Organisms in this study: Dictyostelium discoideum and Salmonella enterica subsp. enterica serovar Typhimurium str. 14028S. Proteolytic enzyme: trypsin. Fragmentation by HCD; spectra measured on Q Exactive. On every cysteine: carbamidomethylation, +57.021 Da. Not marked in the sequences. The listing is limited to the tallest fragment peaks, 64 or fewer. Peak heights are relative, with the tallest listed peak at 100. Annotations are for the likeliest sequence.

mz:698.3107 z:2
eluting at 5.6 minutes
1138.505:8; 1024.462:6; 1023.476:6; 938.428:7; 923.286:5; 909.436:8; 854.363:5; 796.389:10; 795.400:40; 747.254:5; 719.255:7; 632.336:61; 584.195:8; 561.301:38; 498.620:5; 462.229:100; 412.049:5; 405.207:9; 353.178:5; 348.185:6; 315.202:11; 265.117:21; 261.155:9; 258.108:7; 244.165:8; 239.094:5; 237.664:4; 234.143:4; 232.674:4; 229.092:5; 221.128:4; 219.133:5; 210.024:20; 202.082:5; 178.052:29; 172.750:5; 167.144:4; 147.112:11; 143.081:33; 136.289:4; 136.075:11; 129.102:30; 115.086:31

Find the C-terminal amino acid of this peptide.
That is lysine (K).

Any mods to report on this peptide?
Nope.

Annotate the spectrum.
* 462.229 = y5
* 632.336 = y7
* 795.400 = y8
* 561.301 = y6
* 143.081 = b2
* 115.086 = a2
* 129.102 = y1-H2O
* 147.112 = y1
* 136.075 = imm. Y
* 261.155 = y2
* 405.207 = y4
* 909.436 = y9
* 584.195 = b6-NH3
* 1138.505 = y11
* 258.108 = b3
* 1023.476 = y10
* 348.185 = y3
* 747.254 = b7-NH3
* 229.092 = internal NN
* 202.082 = internal SN

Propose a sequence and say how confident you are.
AADDNNYAVGGSNK (confidence 0.99)